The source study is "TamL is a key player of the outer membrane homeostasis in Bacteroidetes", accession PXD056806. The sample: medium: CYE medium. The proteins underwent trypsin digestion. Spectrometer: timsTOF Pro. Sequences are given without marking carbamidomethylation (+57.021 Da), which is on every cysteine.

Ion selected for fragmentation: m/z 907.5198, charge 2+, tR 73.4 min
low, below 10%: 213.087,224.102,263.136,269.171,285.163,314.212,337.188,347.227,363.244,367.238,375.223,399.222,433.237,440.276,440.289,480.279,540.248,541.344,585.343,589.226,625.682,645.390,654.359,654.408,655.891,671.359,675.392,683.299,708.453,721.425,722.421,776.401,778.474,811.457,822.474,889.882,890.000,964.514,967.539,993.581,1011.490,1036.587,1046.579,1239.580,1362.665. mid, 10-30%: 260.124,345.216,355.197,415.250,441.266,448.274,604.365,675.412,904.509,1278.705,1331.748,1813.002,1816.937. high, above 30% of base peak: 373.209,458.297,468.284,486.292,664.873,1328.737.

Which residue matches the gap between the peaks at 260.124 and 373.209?
The separation is 113.085, consistent with leucine or isoleucine (L/I) at residue mass 113.084.

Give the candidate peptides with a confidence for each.
ATSLLPVEVTQAGVTVTK, firm, 99%

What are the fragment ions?
347.23 [y3+], 448.27 [y4+], 604.37 [y6+], 675.41 [y7+], 904.51 [y9+], 1328.74 [y13+], 664.87 [y13++], 721.43 [y14++], 260.12 [b3+], 373.21 [b4+], 486.29 [b5+], 811.46 [b8+], 355.20 [b4-H2O+], 468.28 [b5-H2O+], 345.22 [a4+], 458.30 [a5+]

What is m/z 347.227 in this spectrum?
The peak at m/z 347.227 is the ion y3+, which here means the last 3 residues (VTK), charge 1+.

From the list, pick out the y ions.
y3, y4, y6, y7, y9, y13 and y14.

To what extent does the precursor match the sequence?
The calculated m/z equals 907.5171; accordingly, the error equals +3.0 ppm.

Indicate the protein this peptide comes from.
Multidrug transporter AcrB (BKM63_20015, A0A1J7BNS7), residues 114 to 131.